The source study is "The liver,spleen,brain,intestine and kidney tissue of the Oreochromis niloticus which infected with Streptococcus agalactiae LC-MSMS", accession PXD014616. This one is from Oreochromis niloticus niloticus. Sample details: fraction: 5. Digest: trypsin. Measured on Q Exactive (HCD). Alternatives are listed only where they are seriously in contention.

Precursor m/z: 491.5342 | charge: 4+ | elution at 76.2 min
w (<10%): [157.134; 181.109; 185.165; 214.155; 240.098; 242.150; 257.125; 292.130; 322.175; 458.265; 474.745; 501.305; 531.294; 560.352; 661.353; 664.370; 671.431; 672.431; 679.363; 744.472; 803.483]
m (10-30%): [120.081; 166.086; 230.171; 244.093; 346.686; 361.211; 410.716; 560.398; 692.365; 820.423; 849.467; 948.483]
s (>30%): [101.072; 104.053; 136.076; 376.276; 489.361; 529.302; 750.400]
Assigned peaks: 376.276 = y1; 489.361 = y2; 560.398 = y3; 803.483 = y5; 361.211 = b1; 458.265 = b2; 529.302 = b3; 692.365 = b4; 820.423 = b5; 948.483 = b6; 671.431 = y4-NH3; 501.305 = a3; 664.370 = a4; 214.155 = int QL-CO; 242.150 = int QL; 244.093 = int DQ; 257.125 = int QQ; 292.130 = int YQ; 101.072 = immonium Q; 104.053 = immonium M; 136.076 = immonium Y; 230.171 = cleaved tag
Rank 1: [TMT6plex]-MPAYQQLVDQAIK[TMT6plex]
Confidence in the match: 99%
Other possibilities: none in contention
Modifications: a TMT 6/10/11-plex tag on the N-terminus and a TMT 6/10/11-plex tag on K13 | Formula: C83[13C]8H149N19[15N]2O24S | Error: +3.2 ppm | Matched intensity: 75% | Bonds covered: 10 of 12 | Protein match: Transaldolase (TALDO1, A0A669DVG3) | Species: Oreochromis niloticus | Neutral mass: 1962.108 Da